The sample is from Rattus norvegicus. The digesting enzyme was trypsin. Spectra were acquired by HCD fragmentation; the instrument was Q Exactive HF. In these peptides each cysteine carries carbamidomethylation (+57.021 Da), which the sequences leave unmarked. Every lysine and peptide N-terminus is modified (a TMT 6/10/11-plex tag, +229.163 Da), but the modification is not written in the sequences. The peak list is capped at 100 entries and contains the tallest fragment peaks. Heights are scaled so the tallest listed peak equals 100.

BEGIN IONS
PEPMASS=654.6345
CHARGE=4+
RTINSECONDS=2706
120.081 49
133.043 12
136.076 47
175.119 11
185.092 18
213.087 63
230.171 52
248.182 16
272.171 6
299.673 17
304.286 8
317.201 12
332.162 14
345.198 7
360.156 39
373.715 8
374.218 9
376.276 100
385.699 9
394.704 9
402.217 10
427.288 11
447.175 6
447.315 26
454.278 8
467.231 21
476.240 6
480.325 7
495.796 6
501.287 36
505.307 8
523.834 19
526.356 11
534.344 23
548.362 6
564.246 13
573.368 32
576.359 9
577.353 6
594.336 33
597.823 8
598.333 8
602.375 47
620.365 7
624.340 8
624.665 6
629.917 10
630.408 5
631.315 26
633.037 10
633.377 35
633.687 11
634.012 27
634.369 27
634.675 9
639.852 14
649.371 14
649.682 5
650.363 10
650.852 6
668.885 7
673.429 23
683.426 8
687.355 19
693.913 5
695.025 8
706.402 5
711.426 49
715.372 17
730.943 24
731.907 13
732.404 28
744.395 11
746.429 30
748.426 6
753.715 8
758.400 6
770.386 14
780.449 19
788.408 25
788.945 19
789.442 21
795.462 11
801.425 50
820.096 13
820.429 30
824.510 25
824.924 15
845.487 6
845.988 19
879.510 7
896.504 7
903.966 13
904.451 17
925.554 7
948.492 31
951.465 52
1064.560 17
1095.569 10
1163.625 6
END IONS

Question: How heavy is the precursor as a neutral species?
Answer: Neutral mass = 4 × (m/z − 1.00728) = 2614.509 Da.

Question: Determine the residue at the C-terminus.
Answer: Residue: lysine (K).

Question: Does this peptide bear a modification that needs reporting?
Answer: No, there is none to report.

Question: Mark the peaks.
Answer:
- 376.276: y1 +K
- 602.375: y3 +PE
- 480.325: y4²⁺ +K
- 523.834: y5²⁺ +S
- 573.368: y6²⁺ +V
- 629.917: y7²⁺ +I
- 673.429: y8²⁺ +S
- 730.943: y9²⁺ +D
- 795.462: y10²⁺ +E
- 845.988: y11²⁺ +T
- 896.504: y12²⁺ +T
- 402.217: b2 +GD
- 501.287: b3 +V
- 598.333: b4 +P
- 711.426: b5 +I
- 824.510: b6 +L
- 925.554: b7 +T
- 374.218: a2
- 683.426: a5
- 447.175: int(TTED)
- 230.171: tag ion

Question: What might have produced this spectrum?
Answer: GDVPILTTEDSIVSKPEK - 99%

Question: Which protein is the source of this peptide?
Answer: Metaxin (Mtx3, A0ABK0LPS2), residues 51 to 68.

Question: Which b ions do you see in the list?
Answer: b2, b3, b4, b5, b6 and b7.

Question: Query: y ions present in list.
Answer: y1, y3, y4, y5, y6, y7, y8, y9, y10, y11 and y12.